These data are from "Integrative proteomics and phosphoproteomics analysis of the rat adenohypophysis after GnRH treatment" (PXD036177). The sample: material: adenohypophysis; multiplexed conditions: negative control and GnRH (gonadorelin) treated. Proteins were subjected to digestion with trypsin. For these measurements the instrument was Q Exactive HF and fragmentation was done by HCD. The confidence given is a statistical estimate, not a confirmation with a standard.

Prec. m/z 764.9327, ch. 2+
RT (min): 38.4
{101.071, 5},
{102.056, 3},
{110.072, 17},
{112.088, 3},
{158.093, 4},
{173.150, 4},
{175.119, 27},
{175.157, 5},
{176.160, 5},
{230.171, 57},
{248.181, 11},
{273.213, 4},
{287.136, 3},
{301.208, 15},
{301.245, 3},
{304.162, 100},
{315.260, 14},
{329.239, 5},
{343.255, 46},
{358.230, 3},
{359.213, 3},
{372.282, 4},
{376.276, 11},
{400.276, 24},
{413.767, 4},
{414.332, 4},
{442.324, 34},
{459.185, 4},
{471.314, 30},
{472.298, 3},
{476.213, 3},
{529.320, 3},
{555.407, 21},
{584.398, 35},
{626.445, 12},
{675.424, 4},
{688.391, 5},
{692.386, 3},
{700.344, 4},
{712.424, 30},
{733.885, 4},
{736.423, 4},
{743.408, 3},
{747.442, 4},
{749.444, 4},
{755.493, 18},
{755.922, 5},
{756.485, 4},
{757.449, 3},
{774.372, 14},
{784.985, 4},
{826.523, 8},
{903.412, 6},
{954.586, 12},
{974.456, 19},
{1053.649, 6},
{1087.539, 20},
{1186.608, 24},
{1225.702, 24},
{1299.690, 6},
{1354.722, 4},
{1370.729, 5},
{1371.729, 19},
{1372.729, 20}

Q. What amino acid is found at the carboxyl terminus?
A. Residue: arginine (R).

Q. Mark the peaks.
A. 175.12 = y1, 304.16 = y2, 476.21 = y4, 774.37 = y7, 903.41 = y8, 974.46 = y9, 1087.54 = y10, 1186.61 = y11, 343.26 = b1, 442.32 = b2, 555.41 = b3, 626.45 = b4, 755.49 = b5, 826.52 = b6, 954.59 = b7, 1053.65 = b8, 1225.70 = b10, 158.09 = y1-NH3, 287.14 = y2-NH3, 459.19 = y4-NH3, 315.26 = a1, 414.33 = a2, 755.92 = prec-H2O(2+), 101.07 = imm. Q, 102.06 = imm. E, 112.09 = imm. R-NH3, 230.17 = whole tag

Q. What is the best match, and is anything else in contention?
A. {"[+229.1629]-LVIAEAQVGDER": "firm, 99%"}